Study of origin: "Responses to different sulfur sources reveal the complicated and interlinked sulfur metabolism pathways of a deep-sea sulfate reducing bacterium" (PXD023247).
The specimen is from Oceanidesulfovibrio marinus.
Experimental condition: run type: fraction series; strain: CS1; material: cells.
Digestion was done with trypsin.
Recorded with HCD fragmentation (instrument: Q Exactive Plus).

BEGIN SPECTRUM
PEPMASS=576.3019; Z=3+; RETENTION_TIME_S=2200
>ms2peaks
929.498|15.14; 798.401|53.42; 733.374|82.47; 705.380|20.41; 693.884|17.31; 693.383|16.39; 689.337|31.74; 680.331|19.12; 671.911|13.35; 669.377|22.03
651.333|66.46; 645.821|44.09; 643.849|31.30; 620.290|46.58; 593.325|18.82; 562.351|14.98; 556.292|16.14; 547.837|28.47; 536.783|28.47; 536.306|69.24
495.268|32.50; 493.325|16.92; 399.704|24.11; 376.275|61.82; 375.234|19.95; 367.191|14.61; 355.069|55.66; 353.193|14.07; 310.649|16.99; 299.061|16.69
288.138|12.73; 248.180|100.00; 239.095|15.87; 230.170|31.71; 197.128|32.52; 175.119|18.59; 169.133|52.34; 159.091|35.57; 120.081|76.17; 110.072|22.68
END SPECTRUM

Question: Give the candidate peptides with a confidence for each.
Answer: [TMT6plex]-M[Oxidation]ENIPVFN[Deamidated]C[Carbamidomethyl]K[TMT6plex] 0.99

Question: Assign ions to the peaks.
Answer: 376.28 [y1], 536.31 [y2], 651.33 [y3], 798.40 [y4], 399.70 [y4²⁺], 620.29 [b3], 733.37 [b4], 929.50 [b6], 556.29 [b3-CH4SO], 669.38 [b4-CH4SO], 705.38 [a4], 120.08 [F immonium], 230.17 [tag ion]

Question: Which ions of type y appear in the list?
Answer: y1, y2, y3 and y4.

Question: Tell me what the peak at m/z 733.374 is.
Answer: The signal at m/z 733.374 corresponds to b4, namely the first 4 residues (MENI), charge 1+.

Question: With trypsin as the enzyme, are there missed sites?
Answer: It has none.